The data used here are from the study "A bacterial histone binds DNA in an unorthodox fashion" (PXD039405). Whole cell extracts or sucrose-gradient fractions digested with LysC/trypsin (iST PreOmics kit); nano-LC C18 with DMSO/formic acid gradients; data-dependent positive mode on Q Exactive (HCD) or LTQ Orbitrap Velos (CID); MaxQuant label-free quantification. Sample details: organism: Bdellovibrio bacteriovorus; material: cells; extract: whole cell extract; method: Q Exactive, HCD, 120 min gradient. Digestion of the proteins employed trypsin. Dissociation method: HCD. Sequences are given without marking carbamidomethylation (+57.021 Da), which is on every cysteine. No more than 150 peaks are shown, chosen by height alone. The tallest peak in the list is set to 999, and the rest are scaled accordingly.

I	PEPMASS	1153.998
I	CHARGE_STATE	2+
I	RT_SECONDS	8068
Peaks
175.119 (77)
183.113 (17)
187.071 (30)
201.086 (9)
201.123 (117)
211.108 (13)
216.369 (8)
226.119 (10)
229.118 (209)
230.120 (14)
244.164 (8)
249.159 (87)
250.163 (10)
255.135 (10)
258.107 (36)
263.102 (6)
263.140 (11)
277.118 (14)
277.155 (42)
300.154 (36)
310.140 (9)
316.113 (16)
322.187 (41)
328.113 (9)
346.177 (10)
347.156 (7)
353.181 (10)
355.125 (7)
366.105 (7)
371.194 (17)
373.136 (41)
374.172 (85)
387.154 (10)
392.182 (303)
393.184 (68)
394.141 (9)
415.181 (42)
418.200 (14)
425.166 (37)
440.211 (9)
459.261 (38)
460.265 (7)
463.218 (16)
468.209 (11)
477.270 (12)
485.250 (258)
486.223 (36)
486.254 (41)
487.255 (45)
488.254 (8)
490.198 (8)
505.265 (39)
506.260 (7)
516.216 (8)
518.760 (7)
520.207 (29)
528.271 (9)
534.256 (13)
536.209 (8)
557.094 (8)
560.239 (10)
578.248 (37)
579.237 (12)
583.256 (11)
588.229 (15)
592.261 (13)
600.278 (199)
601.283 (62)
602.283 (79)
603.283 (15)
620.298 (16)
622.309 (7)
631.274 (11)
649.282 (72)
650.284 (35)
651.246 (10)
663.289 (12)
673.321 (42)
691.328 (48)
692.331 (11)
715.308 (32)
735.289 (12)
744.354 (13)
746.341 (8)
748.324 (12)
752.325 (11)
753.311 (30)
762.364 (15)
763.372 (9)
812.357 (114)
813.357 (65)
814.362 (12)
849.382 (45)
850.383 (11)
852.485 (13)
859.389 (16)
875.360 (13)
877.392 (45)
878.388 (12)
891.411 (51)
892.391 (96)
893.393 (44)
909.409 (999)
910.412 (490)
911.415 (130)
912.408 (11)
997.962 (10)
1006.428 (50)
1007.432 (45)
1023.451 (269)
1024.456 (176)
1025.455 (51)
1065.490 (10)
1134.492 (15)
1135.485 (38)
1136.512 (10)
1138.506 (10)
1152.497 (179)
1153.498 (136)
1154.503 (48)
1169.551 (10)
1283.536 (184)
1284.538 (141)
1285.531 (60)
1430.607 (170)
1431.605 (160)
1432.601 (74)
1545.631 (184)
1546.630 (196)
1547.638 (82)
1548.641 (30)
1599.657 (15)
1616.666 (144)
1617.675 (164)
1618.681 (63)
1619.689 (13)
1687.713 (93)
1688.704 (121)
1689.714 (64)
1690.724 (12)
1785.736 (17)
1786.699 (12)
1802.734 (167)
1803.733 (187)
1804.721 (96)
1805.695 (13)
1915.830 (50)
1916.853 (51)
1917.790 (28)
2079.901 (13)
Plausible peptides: {"EVYIDAADFMENPPDDYFR": "99%"}
Mods: none | Theoretical neutral mass: 2305.9838 Da | Matched intensity: 84% | Cleavages seen: 16 of 18 | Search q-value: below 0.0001 | Species: Bdellovibrio bacteriovorus | Order not shown by the fragments: E1-V2, M10-E11
Peak assignments:
y1: 175.119
int DA: 187.071
a2: 201.123
b2-H2O: 211.108
b2: 229.118
b2 M+1: 230.120
int YI-CO: 249.159
int YI-CO M+1: 250.163
int DAA: 258.107
int DF: 263.102
int VY: 263.140
int YI: 277.155
int IDA: 300.154
int PPD: 310.140
y2: 322.187
int PDD: 328.113
int IDAA: 371.194
int DAAD: 373.136
b3-H2O: 374.172
b3: 392.182
b3 M+1: 393.184
int DFM: 394.141
int PPDD: 425.166
int YIDA: 463.218
a4: 477.270
y3: 485.250
y3 M+1: 486.254
b4-H2O: 487.255
b4-H2O M+1: 488.254
b4: 505.265
y4-NH3: 583.256
int PPDDY: 588.229
y4: 600.278
y4 M+1: 601.283
b5-H2O: 602.283
b5-H2O M+1: 603.283
b5: 620.298
b6-H2O: 673.321
b6: 691.328
b6 M+1: 692.331
y5: 715.308
b7-H2O: 744.354
b7: 762.364
b7 M+1: 763.372
y6: 812.357
y6 M+1: 813.357
y6 M+2: 814.362
b8-H2O: 859.389
b8: 877.392
b8 M+1: 878.388
y7-NH3: 892.391
y7-NH3 M+1: 893.393
y7: 909.409
y7 M+1: 910.412
y7 M+2: 911.415
y8-NH3: 1006.428
y8-NH3 M+1: 1007.432
y8: 1023.451
y8 M+1: 1024.456
y8 M+2: 1025.455
y9-H2O: 1134.492
y10: 1283.536
y10 M+1: 1284.538
y10 M+2: 1285.531
y11: 1430.607
y11 M+1: 1431.605
y11 M+2: 1432.601
y12: 1545.631
y12 M+1: 1546.630
y12 M+2: 1547.638
y12 M+3: 1548.641
y13-NH3: 1599.657
y13: 1616.666
y13 M+1: 1617.675
y13 M+2: 1618.681
y13 M+3: 1619.689
y14: 1687.713
y14 M+1: 1688.704
y14 M+2: 1689.714
y14 M+3: 1690.724
y15: 1802.734
y15 M+1: 1803.733
y15 M+2: 1804.721
y16: 1915.830